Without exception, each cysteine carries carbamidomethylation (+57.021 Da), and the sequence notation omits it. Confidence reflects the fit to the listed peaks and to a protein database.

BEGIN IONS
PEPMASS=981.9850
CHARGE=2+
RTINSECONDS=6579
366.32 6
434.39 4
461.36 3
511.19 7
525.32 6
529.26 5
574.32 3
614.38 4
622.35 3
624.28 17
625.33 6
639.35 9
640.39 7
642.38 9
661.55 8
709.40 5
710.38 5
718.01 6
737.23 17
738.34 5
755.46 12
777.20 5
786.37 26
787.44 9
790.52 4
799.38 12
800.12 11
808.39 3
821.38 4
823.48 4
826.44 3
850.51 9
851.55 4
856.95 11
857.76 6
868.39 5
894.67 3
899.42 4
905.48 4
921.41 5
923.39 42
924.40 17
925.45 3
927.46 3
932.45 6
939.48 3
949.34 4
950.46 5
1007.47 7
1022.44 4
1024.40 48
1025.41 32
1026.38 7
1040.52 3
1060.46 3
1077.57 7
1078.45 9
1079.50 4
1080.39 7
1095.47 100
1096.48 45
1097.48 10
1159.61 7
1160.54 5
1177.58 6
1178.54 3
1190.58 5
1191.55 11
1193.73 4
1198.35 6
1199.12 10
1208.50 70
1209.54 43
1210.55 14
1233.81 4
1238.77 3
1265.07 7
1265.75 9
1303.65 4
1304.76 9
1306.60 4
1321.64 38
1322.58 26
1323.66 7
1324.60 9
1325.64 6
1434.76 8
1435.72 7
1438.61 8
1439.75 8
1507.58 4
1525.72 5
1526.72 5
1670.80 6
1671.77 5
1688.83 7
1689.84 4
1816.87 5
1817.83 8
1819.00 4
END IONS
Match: SYDYLLLATHFNSYQK [high, 99%]
Elemental formula: C92H131N21O27 | Mass error: +1.6 ppm | Intensity explained: 75% | Bonds covered: 14 of 15 | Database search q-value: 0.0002 | Source protein: Ferritin light chain (Fer2LCH, Q9VA83) | Species: Drosophila melanogaster | Precursor neutral mass: 1961.955 Da | Order taken from the database: S1-Y2
Matched peaks: 511.19 is b4-H2O, 525.32 is y4, 529.26 is b4, 624.28 is b5-H2O, 625.33 is b5-H2O M+1, 639.35 is y5, 642.38 is b5, 737.23 is b6-H2O, 755.46 is b6, 786.37 is y6, 787.44 is y6 M+1, 799.38 is y13++, 850.51 is b7-H2O, 851.55 is b7-H2O M+1, 856.95 is y14++, 868.39 is b7, 921.41 is b8-H2O, 923.39 is y7, 924.40 is y7 M+1, 939.48 is b8, 1007.47 is y8-NH3, 1022.44 is b9-H2O, 1024.40 is y8, 1025.41 is y8 M+1, 1040.52 is b9, 1078.45 is y9-NH3, 1079.50 is y9-NH3 M+1, 1095.47 is y9, 1096.48 is y9 M+1, 1159.61 is b10-H2O, 1160.54 is b10-H2O M+1, 1177.58 is b10, 1178.54 is b10 M+1, 1190.58 is y10-H2O, 1191.55 is y10-NH3, 1208.50 is y10, 1209.54 is y10 M+1, 1303.65 is y11-H2O, 1306.60 is b11-H2O, 1321.64 is y11, 1322.58 is y11 M+1, 1324.60 is b11, 1325.64 is b11 M+1, 1434.76 is y12, 1435.72 is y12 M+1, 1438.61 is b12, 1439.75 is b12 M+1, 1507.58 is b13-H2O, 1525.72 is b13, 1526.72 is b13 M+1, 1670.80 is b14-H2O, 1688.83 is b14, 1689.84 is b14 M+1, 1816.87 is b15

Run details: The sample was sourced from Drosophila melanogaster. Sample details: material: whole larvae; genotype: act-Gal4, Gal80ts > UAS-Ihog-RFP; treatment: RFP-Trap pull-down of Ihog-RFP; time: 18 h transgene expression; extract: RFP-Trap immunoprecipitate. The protein sample was treated with trypsin for digestion. Fragmentation: CID; instrument: LTQ Orbitrap Velos. Fragment tolerance: 0.5 m/z.